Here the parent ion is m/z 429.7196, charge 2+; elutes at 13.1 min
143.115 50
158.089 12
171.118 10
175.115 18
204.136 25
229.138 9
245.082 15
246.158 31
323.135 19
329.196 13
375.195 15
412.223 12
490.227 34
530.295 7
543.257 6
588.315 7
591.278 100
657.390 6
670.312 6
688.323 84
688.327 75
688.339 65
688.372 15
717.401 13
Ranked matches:
* AVPTDEAR [0.99]
Chemical formula: C35H59N11O14 | Calculated mass: 857.4243 Da | Share of listed intensity explained: 40% | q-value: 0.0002 | Precursor neutral mass: 857.425 Da | Order taken from the database: A1-V2, A7-R8
Interpreted peaks: y(2) = 246.158, y(3) = 375.195, y(4) = 490.227, y(5) = 591.278, y(6)-H2O = 670.312, y(6) = 688.327

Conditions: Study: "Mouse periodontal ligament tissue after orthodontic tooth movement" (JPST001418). Biological source: Mus musculus. Recorded for this sample: strain: C57BL/6J; material: periodontal ligament, mesial side (compression); treatment: orthodontic tooth movement (Ni-Ti coil spring, 25 gf); time: 14 days. Proteins were proteolysed with trypsin. Source instrument: TripleTOF 5600.